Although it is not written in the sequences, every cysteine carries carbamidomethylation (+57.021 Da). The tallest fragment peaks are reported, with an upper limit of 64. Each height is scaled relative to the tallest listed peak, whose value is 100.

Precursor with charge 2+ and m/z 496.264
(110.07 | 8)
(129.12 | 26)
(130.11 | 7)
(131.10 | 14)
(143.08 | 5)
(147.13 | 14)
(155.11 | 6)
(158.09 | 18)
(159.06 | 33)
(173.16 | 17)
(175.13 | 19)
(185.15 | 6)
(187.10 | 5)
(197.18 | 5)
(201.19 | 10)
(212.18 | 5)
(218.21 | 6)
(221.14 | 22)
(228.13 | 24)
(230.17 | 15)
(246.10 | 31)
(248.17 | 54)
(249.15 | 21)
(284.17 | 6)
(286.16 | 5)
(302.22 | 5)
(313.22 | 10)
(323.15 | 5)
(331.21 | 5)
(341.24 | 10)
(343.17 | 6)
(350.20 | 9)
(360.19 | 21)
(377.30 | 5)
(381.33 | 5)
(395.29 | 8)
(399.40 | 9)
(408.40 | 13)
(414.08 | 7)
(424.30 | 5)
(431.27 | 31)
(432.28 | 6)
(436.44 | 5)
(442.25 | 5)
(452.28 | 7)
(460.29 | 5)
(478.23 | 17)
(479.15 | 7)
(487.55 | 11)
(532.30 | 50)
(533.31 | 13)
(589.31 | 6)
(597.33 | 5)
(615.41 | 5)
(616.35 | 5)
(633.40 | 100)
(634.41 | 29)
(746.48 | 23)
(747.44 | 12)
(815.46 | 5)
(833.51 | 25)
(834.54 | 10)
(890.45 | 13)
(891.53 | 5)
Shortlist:
  TGSLTTAGQR (confidence 99%)
Mods: none; Chemical formula: C39H70N14O16; Calculated mass: 990.5094 Da; Bond coverage: 8 of 9; Residues the ladder does not order: G8-Q9
Assigned peaks:
131.10: a2
158.09: y1-NH3
159.06: b2
175.13: y1
218.21: a3
228.13: b3-H2O
246.10: b3
286.16: y2-NH3
331.21: a4
341.24: b4-H2O
343.17: y3-NH3
360.19: y3
408.40: y8-H2O++
431.27: y4
442.25: b5-H2O
460.29: b5
487.55: precursor-H2O++
532.30: y5
533.31: y5 iso1
616.35: y6-NH3
633.40: y6
634.41: y6 iso1
746.48: y7
747.44: y7 iso1
815.46: y8-H2O
833.51: y8
834.54: y8 iso1
890.45: y9
891.53: y9 iso1

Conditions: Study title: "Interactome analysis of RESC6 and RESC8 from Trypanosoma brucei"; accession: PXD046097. The sample was taken from Trypanosoma brucei. The sample: strain: procyclic form 29-13; material: mitochondrial extract; extract: streptavidin pulldown of biotinylated proteins; genotype: RESC8-TurboID, RESC14 RNAi. Enzymatic digestion was performed using trypsin. Instrument used: Orbitrap Fusion Lumos. Fragmentation used: HCD. MS2 resolution: low (0.5 m/z tolerance).